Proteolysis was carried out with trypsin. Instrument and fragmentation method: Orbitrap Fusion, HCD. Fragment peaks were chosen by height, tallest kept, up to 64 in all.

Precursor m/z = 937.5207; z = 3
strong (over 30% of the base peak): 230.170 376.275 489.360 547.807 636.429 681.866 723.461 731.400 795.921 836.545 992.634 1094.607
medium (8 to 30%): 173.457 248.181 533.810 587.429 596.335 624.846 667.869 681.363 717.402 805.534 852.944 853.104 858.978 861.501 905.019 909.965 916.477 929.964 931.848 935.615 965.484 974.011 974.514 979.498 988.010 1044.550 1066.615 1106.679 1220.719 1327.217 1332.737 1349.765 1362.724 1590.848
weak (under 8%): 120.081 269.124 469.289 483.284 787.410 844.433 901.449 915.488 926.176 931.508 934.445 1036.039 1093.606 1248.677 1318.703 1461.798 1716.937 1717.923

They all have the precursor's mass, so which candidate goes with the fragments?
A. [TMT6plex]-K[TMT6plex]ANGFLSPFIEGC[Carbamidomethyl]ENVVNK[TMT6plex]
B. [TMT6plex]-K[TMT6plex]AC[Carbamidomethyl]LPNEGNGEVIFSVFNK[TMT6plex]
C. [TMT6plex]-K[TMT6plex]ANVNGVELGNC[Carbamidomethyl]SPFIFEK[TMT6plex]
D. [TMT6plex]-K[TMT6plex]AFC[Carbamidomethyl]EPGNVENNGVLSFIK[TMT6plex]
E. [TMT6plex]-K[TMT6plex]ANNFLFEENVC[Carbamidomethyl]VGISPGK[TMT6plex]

Best fit: D

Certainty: 0.99
Marked peaks: 120.081 immonium F | 230.170 whole tag | 269.124 internal PGN | 376.275 y1 | 483.284 b4 2+ | 489.360 y2 | 547.807 b5 2+ | 587.429 b1 | 596.335 b6 2+ | 624.846 b7 2+ | 636.429 y3 | 681.866 b8 2+ | 723.461 y4 | 731.400 b9 2+ | 787.410 b10-NH3 2+ | 795.921 b10 2+ | 805.534 b3 | 836.545 y5 | 844.433 b11-NH3 2+ | 852.944 b11 2+ | 858.978 y14 2+ | 901.449 b12-NH3 2+ | 909.965 b12 2+ | 929.964 b13-NH3 2+ | 931.848 precursor-NH3 3+ | 935.615 y6 | 979.498 b14-NH3 2+ | 988.010 b14 2+ | 992.634 y7 | 1036.039 b15-NH3 2+ | 1044.550 b15 2+ | 1066.615 a5 | 1094.607 b5 | 1106.679 y8 | 1220.719 y9 | 1248.677 b7 | 1332.737 y10-NH3 | 1349.765 y10 | 1362.724 b8 | 1461.798 b9 | 1590.848 b10 | 1716.937 y14